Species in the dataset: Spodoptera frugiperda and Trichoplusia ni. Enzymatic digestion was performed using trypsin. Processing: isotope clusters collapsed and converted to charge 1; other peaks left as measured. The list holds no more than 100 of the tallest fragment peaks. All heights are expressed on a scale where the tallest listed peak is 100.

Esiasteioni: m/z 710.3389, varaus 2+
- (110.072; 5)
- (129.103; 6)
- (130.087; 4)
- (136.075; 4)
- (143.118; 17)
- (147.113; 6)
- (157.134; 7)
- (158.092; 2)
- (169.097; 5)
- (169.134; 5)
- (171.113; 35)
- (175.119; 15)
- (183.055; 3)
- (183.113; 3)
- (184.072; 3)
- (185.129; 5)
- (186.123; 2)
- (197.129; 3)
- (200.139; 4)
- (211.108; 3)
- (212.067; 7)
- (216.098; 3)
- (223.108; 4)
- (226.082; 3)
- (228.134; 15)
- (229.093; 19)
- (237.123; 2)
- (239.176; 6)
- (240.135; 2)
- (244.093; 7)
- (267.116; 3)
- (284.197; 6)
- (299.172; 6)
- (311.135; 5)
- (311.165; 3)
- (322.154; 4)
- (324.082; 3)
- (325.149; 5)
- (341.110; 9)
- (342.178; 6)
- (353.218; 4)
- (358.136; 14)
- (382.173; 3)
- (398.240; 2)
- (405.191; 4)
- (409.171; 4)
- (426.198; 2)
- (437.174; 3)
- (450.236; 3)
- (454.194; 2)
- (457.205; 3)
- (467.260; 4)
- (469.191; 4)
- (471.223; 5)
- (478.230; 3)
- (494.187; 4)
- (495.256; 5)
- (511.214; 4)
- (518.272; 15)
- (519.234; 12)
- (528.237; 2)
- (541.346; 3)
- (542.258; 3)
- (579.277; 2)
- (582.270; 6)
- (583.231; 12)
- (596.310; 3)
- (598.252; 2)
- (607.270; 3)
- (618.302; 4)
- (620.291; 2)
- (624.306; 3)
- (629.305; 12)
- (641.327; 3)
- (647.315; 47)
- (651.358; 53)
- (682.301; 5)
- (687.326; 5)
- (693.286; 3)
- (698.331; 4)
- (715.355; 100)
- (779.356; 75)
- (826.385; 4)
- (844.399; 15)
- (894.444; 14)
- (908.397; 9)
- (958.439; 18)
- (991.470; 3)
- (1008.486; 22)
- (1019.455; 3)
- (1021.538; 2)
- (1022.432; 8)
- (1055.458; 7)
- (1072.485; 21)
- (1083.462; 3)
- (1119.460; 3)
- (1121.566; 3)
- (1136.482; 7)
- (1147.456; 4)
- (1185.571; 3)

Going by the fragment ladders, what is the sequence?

The precursor's neutral mass is 1418.663 Da, given m/z 710.3389 and charge 2+.

Here is the y series, read from the C-terminus and starting from water plus a proton (19.018):
y1 175.119: +156.101 = R
y2 322.154: +147.035 = M(+15.99)
y3 469.191: +147.037 = M(+15.99)
y4 583.231: +114.040 = N
y5 682.301: +99.070 = V
y6 779.356: +97.055 = P
y7 908.397: +129.041 = E
y8 1022.432: +114.035 = N
y9 1136.482: +114.050 = N
From the final y ion to the whole peptide (MH+): 283.19 = a gap, not read here

b fragments, read from the N-terminus, starting with one proton (1.007):
b2 171.113: +170.106 = possibly A + V, or G + L/I
b3 284.197: +113.084 = L/I
b4 398.240: +114.043 = N
b6 641.327: +243.087 = possibly D + Q, or E + N, or G + W

Together the steps give <170.106>LNNEPVNM(ox)M(ox)R, with each open stretch written as its mass. L stands for leucine or isoleucine, which have the same mass.

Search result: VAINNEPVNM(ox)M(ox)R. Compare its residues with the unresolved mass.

170.106: VA, 170.106 by calculation
Calculated mass 1418.665 Da; observed 1418.663 Da.

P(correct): 99%
Interpreted peaks: 143.118 (a(2)), 158.092 (y(1)-NH3), 171.113 (b(2)), 175.119 (y(1)), 284.197 (b(3)), 299.172 (int. AIN), 322.154 (y(2)), 342.178 (int. INN), 358.136 (int. NNE), 398.240 (b(4)), 405.191 (y(3)-CH4SO), 469.191 (y(3)), 471.223 (int. INNE), 495.256 (b(5)-NH3), 519.234 (y(4)-CH4SO), 583.231 (y(4)), 618.302 (y(5)-CH4SO), 641.327 (b(6)), 682.301 (y(5)), 715.355 (y(6)-CH4SO), 779.356 (y(6)), 844.399 (y(7)-CH4SO), 908.397 (y(7)), 958.439 (y(8)-CH4SO), 1022.432 (y(8)), 1072.485 (y(9)-CH4SO), 1119.460 (y(9)-NH3), 1136.482 (y(9)), 1185.571 (y(10)-CH4SO)